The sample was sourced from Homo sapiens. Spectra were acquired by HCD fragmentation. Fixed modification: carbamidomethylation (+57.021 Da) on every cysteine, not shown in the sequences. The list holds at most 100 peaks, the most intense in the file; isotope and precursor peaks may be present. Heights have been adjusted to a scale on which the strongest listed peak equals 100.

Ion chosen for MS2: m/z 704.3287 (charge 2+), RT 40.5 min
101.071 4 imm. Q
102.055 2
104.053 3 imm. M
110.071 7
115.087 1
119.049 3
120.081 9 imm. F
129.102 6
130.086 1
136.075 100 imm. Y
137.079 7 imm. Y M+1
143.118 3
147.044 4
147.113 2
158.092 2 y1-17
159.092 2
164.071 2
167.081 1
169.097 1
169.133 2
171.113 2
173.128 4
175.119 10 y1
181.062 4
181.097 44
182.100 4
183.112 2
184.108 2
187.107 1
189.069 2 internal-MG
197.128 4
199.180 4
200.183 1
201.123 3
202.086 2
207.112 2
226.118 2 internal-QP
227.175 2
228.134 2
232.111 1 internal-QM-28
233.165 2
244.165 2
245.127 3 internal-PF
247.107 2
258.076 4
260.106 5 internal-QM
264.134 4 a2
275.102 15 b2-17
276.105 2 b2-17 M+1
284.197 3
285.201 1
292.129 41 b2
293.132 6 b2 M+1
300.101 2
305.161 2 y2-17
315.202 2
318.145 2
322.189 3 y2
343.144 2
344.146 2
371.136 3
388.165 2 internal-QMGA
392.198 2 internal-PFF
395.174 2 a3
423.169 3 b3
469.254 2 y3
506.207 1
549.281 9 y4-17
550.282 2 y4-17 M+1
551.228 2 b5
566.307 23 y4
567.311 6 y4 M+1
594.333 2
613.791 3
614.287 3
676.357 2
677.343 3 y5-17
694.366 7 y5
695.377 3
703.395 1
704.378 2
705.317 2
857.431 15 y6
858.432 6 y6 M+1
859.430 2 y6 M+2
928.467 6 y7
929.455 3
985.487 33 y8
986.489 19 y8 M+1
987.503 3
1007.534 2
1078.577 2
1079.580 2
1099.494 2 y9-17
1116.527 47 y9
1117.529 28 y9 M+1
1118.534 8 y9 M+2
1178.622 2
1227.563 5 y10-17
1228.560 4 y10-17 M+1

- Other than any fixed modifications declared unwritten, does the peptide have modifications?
  No reportable modification.

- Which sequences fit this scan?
  YQMGAYQPFFR
Assignment confidence: firm, 99%